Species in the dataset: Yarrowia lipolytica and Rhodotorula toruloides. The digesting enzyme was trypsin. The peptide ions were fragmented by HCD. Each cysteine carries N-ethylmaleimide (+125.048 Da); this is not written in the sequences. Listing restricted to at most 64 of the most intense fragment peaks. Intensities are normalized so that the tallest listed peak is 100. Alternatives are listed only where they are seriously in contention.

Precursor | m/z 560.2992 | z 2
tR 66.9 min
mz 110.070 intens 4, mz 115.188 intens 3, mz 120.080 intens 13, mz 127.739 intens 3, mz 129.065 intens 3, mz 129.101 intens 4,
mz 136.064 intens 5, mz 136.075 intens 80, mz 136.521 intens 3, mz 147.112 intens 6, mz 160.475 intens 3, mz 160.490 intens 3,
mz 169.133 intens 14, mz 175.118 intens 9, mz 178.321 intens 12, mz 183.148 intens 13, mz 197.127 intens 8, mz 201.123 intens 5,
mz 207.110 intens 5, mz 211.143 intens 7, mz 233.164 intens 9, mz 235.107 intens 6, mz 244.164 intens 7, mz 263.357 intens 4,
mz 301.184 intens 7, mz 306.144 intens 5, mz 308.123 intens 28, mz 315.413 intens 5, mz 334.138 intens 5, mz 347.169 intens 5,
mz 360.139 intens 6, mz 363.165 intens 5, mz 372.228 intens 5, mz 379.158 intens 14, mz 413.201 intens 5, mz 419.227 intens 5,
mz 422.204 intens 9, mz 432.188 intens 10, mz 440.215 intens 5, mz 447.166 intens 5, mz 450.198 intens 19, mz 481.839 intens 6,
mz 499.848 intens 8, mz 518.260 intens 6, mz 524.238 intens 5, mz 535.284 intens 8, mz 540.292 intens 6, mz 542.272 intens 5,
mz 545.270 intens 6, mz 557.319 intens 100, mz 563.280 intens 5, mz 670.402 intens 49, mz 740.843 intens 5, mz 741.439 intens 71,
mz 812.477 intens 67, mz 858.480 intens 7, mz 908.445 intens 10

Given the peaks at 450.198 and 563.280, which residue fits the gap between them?
The gap comes to 113.082. The residue that fits is leucine or isoleucine (L/I), residue mass 113.084.

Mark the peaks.
175.118 (y1), 557.319 (y4), 670.402 (y5), 741.439 (y6), 812.477 (y7), 308.123 (b3), 379.158 (b4), 450.198 (b5), 563.280 (b6), 540.292 (y4-17), 432.188 (b5-18), 545.270 (b6-18), 422.204 (a5), 535.284 (a6), 183.148 (internal LP-28), 207.110 (internal YA-28), 211.143 (internal LP), 235.107 (internal YA), 306.144 (internal YAA), 363.165 (internal GYAA), 419.227 (internal YAAL), 136.075 (imm Y)

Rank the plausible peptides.
SGYAALPWVR
Conf.: firm
Other possibilities: n/a

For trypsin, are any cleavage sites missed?
Missed cleavages: none.

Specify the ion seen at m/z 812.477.
The annotation at m/z 812.477 is y7, which stands for the last 7 residues (AALPWVR), charge 1+.

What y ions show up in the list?
y1, y4, y5, y6 and y7.